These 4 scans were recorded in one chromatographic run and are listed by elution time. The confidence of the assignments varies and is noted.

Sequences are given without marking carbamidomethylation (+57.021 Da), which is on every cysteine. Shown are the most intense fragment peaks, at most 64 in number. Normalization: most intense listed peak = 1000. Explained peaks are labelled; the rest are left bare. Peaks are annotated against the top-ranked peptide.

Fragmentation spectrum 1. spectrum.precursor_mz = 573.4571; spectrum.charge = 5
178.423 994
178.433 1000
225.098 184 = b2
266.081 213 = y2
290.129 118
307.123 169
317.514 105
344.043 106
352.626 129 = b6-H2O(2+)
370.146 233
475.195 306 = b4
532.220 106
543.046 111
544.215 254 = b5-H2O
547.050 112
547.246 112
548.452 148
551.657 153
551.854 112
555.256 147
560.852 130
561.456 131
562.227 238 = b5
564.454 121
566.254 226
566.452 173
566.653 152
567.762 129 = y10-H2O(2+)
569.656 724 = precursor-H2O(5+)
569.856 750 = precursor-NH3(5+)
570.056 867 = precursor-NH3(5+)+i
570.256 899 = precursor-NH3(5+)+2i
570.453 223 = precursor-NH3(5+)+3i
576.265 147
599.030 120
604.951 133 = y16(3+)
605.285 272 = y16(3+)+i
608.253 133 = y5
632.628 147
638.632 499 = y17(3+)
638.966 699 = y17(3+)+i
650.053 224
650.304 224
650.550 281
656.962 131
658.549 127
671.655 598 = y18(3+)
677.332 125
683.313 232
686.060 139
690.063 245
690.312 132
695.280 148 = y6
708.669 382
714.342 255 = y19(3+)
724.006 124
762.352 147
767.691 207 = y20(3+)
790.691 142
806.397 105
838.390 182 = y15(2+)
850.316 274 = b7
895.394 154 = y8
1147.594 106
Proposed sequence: HSSYSCQVTHEGHTVEKSLSRADCS via the M+1 peak
P(correct): 0.99
Runners-up: -
Chemical formula: C115H180N38O44S2
Matched intensity: 52%
Bonds covered: 12 of 24
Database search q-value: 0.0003

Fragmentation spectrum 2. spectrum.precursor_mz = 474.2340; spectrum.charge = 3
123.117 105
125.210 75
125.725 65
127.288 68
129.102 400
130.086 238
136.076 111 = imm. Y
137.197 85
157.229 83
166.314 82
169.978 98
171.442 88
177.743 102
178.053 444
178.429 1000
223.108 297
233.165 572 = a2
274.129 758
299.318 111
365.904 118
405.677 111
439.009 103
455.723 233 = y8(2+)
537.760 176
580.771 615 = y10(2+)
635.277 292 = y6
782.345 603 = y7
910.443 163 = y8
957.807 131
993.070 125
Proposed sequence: FLSYKFSNSGS(fo)R
P(correct): 0.15
Runners-up: FLSYKFS(fo)NSGSR - 0.10; FLSYKFSNS(fo)GSR - 0.10; other - 0.65

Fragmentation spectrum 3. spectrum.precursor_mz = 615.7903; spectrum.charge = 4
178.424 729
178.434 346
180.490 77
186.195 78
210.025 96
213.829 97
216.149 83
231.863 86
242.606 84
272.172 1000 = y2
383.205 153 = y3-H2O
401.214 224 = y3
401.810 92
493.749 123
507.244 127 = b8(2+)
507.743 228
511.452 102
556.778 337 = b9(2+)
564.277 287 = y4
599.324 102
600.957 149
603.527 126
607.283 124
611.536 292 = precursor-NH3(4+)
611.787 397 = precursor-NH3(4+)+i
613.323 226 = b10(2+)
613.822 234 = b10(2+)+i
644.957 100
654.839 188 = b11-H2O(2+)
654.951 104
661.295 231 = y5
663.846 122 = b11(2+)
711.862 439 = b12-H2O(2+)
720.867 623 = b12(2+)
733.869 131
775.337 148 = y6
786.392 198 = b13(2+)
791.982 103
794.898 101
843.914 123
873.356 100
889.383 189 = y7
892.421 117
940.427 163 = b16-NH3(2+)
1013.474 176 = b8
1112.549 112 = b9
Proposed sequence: DQTIRFDHVITNMNNN(-nh3)YEPR
P(correct): 0.65
Runners-up: DQTIRFDHVITNMNN(-nh3)NYEPR - 0.05; other - 0.30

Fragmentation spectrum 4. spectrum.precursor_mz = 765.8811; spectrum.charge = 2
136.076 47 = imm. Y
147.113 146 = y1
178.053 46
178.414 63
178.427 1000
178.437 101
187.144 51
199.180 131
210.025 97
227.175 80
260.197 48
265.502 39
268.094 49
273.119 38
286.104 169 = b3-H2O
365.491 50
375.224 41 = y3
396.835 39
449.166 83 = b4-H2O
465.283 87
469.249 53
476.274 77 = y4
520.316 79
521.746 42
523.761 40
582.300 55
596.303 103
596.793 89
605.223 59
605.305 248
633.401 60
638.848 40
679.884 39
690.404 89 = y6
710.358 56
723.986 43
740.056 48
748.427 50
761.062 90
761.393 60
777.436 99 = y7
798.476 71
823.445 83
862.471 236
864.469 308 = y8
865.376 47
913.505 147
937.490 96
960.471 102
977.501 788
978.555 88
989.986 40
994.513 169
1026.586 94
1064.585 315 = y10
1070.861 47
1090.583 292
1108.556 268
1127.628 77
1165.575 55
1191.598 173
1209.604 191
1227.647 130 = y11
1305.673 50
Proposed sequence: DSTYSLSSTLTLS(fo)K
P(correct): 0.85
Runners-up: other - 0.15
Chemical formula: C65H107N15O27
Matched intensity: 19%
Bonds covered: 8 of 13
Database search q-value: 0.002

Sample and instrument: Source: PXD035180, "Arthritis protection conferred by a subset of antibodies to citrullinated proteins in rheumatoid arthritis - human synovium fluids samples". The sample derives from Homo sapiens. Immunoprecipitated proteins in 2 M urea, reduced with DTT, alkylated with iodoacetamide, digested with LysC then trypsin, C18 desalted. Label-free nanoLC 80 min gradient on Orbitrap Fusion Lumos. Sample details: material: synovial fluid, immunoprecipitated; clinical group: rheumatoid arthritis. Digestion enzyme: trypsin. The spectra come from Orbitrap Fusion Lumos, and fragmentation was by HCD.